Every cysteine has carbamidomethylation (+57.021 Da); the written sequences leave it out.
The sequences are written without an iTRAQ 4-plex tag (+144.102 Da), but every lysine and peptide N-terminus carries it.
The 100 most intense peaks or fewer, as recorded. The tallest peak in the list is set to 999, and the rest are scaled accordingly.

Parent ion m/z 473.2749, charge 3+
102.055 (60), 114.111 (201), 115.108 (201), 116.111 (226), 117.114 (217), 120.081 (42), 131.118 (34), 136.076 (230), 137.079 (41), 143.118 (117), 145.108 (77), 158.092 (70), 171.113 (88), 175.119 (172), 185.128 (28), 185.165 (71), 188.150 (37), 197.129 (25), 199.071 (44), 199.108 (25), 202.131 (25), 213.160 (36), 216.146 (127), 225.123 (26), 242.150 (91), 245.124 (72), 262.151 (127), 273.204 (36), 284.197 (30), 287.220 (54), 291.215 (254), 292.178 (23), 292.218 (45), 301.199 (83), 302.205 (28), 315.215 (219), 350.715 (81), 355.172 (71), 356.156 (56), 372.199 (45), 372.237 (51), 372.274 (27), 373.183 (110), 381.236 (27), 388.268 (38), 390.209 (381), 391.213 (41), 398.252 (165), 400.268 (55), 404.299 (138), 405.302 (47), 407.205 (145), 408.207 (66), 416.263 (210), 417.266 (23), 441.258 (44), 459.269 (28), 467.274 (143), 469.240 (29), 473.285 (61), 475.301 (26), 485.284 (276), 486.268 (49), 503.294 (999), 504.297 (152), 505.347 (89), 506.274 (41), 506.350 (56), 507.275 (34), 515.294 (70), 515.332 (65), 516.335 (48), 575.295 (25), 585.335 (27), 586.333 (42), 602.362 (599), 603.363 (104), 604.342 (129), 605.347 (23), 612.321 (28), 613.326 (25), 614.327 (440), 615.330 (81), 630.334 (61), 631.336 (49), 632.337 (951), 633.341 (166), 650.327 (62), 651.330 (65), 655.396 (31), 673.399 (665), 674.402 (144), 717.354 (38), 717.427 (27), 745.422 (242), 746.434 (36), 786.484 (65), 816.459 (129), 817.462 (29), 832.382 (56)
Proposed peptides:
1. AVTSEIAVLQSR	0.99
Mods: only the fixed ones
Calculated mass: 1416.8058 Da
Precursor mass error: -2.1 ppm
Share of listed intensity explained: 76%
Backbone bonds with an ion: 10 of 11
Protein match: Dolichyl-diphosphooligosaccharide--protein glycosyltransferase subunit 1 (Rpn1, Q91YQ5)
Location: 526-537
Protein's organism: Mus musculus
Explained peaks:
- imm(E), 102.055
- reporter ion, 114.111
- reporter ion, 115.108
- reporter ion, 116.111
- reporter ion, 117.114
- internal-AV-CO, 143.118
- intact tag, 145.108
- y1-NH3+, 158.092
- internal-AV, 171.113
- y1+, 175.119
- internal-IA, 185.128
- internal-VL-CO, 185.165
- a1+, 188.150
- internal-VL, 213.160
- b1+, 216.146
- internal-LQ, 242.150
- y2-NH3+, 245.124
- y2+, 262.151
- internal-IAV, 284.197
- a2+, 287.220
- b2+, 315.215
- y3-H2O+, 372.199
- y3-NH3+, 373.183
- a3+, 388.268
- y3+, 390.209
- y3+ isotope, 391.213
- b3-H2O+, 398.252
- b3+, 416.263
- b3+ isotope, 417.266
- precursor-H2O+++, 467.274
- a4+, 475.301
- b4-H2O+, 485.284
- y4-NH3+, 486.268
- b4+, 503.294
- b4+ isotope, 504.297
- y5-NH3+, 585.335
- y5+, 602.362
- y5+ isotope, 603.363
- a5+, 604.342
- a5+ isotope, 605.347
- b5-H2O+, 614.327
- b5-H2O+ isotope, 615.330
- b5+, 632.337
- b5+ isotope, 633.341
- y6+, 673.399
- y6+ isotope, 674.402
- a6+, 717.427
- b6+, 745.422
- y7+, 786.484
- b7+, 816.459
- b7+ isotope, 817.462

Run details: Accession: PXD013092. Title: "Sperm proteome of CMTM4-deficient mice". Organism: Mus musculus. Conditions of this sample: material: sperm; itraq mix: Cmtm4 knockout and wild type. The digestion used trypsin. The instrument in this experiment was Q Exactive.